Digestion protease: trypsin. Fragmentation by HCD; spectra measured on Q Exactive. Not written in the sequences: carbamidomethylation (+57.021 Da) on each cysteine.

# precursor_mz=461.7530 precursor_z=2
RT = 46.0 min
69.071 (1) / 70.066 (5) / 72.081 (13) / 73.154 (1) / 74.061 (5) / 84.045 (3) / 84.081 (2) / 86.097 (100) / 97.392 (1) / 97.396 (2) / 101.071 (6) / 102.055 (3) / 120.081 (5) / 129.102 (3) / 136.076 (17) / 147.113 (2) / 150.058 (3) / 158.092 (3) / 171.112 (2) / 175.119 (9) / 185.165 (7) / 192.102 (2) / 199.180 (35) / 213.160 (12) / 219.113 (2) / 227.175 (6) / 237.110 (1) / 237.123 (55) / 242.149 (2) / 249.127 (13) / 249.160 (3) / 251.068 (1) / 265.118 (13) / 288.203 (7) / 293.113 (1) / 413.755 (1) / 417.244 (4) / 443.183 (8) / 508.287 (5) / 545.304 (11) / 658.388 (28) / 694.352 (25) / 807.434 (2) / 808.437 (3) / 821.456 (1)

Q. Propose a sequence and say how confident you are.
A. TYLQELR - 99%

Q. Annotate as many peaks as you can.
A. a_1 74.061, imm(E-H2O) 84.045, imm(L/I) 86.097, imm(Q) 101.071, imm(E) 102.055, imm(Y) 136.076, y_1-NH3 158.092, y_1 175.119, a_2 237.123, int. LQ 242.149, b_2 265.118, y_2 288.203, y_3 417.244, y_4 545.304, y_5 658.388, y_6 821.456

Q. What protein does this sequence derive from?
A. Uncharacterized protein (PLOB_00004339, A0ABN8QBB1), residues 140 to 146.

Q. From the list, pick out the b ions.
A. b2.

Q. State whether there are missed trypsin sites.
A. Missed cleavages: none.

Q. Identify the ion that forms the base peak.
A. m/z 86.097 corresponds to imm(L/I), i.e. the immonium ion of leucine or isoleucine.